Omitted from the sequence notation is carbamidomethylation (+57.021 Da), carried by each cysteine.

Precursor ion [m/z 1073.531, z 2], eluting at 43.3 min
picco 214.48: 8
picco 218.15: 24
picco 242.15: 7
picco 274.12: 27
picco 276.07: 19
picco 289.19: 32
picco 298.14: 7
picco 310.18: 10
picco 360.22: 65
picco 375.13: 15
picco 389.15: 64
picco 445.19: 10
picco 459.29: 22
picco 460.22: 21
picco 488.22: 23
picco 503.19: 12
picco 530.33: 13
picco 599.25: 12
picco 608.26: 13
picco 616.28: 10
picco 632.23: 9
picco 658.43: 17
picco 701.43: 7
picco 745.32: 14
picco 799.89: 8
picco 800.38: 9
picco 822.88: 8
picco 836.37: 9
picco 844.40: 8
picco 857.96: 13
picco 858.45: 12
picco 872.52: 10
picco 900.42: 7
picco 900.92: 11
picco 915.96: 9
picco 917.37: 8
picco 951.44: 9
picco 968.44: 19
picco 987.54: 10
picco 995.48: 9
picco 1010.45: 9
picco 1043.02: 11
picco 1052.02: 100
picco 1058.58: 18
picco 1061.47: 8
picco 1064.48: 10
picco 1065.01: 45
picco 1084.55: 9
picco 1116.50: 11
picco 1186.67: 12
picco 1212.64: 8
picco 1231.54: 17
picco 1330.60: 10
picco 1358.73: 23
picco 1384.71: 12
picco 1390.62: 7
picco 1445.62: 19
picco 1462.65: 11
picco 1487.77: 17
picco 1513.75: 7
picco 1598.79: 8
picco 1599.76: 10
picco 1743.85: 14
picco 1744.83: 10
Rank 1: ICDVQEGDKADVDK[+43.0058]AVAAAK (0.85)
Molecular formula: C88H148N26O34S
Calculated monoisotopic mass: 2145.0372 Da
Explained intensity: 50%
Backbone bonds with an ion: 15 of 19
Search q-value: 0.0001
From protein: Omega-crystallin (DPMN_143512, A0A9D4GGH5)
Precursor neutral mass: 2145.047 Da
Fragment matches: 360.22 [y4] | 389.15 [b3] | 1065.01 [prec-NH3^2+] | 289.19 [y3] | 274.12 [b2] | 218.15 [y2] | 488.22 [b4] | 459.29 [y5] | 460.22 [a4] | 1445.62 [b13] | 276.07 [CD internal] | 1231.54 [b11] | 375.13 [CDV internal] | 745.32 [b6] | 530.33 [y6] | 1384.71 [y14-NH3] | 599.25 [b5-NH3] | 503.19 [CDVQ internal] | 1116.50 [b10] | 1330.60 [b12] | 616.28 [b5] | 917.37 [b8] | 1513.75 [y15-NH3] | 701.43 [y7] | 242.15 [AVA internal]

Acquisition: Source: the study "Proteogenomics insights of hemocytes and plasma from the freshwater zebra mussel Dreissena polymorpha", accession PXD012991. The sample was prepared from Dreissena polymorpha. The digestion used trypsin. Instrument for these spectra: Q Exactive.